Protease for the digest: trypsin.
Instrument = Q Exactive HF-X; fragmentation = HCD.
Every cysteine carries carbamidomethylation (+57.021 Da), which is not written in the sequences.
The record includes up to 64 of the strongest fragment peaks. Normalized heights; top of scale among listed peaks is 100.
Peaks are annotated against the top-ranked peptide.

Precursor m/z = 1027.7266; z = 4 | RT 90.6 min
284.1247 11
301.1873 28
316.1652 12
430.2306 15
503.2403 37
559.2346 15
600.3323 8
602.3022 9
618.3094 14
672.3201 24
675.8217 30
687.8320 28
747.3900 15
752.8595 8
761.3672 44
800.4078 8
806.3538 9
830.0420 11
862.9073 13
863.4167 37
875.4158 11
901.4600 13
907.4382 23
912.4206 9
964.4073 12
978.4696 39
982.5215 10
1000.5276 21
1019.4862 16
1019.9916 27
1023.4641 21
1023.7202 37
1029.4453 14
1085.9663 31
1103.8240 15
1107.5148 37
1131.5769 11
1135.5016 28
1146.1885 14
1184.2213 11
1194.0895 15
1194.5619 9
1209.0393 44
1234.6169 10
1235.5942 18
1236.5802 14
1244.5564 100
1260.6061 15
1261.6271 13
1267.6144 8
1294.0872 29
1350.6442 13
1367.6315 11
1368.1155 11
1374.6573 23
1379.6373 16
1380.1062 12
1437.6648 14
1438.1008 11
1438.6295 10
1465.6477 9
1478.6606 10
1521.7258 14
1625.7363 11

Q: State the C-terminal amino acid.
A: K, that is, lysine.

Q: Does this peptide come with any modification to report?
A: Modifications to report: none.

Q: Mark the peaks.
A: 284.1247 is b(3)-H2O | 301.1873 is y(3) | 430.2306 is y(4) | 559.2346 is b(5) | 600.3323 is y(6) | 618.3094 is y(11) 2+ | 672.3201 is b(6) | 675.8217 is y(12) 2+ | 687.8320 is b(12) 2+ | 747.3900 is y(7) | 752.8595 is b(13)-NH3 2+ | 761.3672 is b(13) 2+ | 800.4078 is b(7) | 806.3538 is y(21) 3+ | 830.0420 is y(22) 3+ | 901.4600 is b(8) | 907.4382 is y(8) | 964.4073 is y(17) 2+ | 978.4696 is y(9) | 982.5215 is b(9)-H2O | 1000.5276 is b(9) | 1023.4641 is p-NH3 4+ | 1023.7202 is p-NH3 4+ 13C | 1085.9663 is y(19) 2+ | 1107.5148 is y(10) | 1131.5769 is b(10) | 1135.5016 is y(20) 2+ | 1146.1885 is y(30) 3+ | 1209.0393 is y(21) 2+ | 1235.5942 is y(11) | 1244.5564 is y(22) 2+ | 1260.6061 is b(11) | 1294.0872 is y(23) 2+ | 1350.6442 is y(12) | 1367.6315 is y(24) 2+ | 1374.6573 is b(12) | 1379.6373 is b(24) 2+ | 1465.6477 is y(13) | 1521.7258 is b(13)

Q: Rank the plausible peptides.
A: ATEEQLKTVMENFVAFVDKCCAADDKEACFAVEGPK (prob. 99%)

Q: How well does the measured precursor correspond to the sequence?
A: The expected m/z is 1027.7256, making the error +1.0 ppm.

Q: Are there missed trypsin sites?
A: 3 found, after K7, K19 and K26.

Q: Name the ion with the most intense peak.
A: mz=1244.5564; ion=y(22) 2+; description=the last 22 residues (AFVDKCCAADDKEACFAVEGPK), charge 2+